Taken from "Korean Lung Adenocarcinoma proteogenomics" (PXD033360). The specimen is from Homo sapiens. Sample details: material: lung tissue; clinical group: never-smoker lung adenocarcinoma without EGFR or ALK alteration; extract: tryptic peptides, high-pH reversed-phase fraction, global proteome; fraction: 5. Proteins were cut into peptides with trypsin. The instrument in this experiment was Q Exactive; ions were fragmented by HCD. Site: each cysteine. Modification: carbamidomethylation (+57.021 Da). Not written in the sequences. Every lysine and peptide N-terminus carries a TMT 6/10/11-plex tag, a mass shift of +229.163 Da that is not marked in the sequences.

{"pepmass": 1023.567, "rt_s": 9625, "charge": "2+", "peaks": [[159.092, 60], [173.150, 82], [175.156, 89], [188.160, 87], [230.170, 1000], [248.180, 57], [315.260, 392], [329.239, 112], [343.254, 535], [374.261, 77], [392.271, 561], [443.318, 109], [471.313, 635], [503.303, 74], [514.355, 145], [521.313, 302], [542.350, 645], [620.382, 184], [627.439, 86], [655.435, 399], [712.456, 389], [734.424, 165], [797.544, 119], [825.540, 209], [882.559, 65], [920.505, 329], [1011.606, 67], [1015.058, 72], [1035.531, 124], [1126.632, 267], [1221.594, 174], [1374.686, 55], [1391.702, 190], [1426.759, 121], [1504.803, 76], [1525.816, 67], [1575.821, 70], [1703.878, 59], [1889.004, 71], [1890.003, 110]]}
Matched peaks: none
Potential peptides: none found